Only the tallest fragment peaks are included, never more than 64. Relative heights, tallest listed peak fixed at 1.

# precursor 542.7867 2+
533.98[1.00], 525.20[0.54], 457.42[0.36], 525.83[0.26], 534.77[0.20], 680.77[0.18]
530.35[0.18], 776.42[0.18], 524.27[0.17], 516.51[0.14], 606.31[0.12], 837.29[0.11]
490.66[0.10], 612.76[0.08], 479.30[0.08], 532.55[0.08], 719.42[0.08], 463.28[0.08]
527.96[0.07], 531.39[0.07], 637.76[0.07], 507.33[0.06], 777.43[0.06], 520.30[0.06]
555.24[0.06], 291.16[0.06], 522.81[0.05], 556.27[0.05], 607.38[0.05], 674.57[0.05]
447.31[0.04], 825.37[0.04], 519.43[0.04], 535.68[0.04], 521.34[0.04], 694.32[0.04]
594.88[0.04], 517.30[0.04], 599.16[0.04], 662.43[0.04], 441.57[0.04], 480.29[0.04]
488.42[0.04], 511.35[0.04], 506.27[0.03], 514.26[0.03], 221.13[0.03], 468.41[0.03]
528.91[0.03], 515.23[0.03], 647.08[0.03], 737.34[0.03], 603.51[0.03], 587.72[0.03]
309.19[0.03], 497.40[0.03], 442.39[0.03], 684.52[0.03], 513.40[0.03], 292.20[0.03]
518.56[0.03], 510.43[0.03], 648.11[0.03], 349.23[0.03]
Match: GNHGLGFNIR (confident)
Modifications: none | Elemental formula: C47H73N17O13 | Precursor error: +1.4 ppm | Intensity explained: 35% | Backbone bonds with an ion: 4 of 9 | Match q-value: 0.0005 | Measured neutral mass: 1083.559 Da | Residues whose order the peaks leave open: G1-N2, G6-R10
Assigned peaks: b(3)-H2O = 291.16; b(3) = 309.19; b(4)-NH3 = 349.23; y(8)^2 = 457.42; b(5) = 479.30; precursor-H2O^2 = 533.98; y(5) = 606.31; y(5) iso1 = 607.38; y(6) = 719.42; y(7) = 776.42; y(7) iso1 = 777.43

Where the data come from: The biological material was derived from Magallana gigas. Experimental condition: material: gill mitochondria; extract: phosphoprotein-enriched mitochondrial proteins. Digestion protease: trypsin. Fragment tolerance: 0.5 m/z.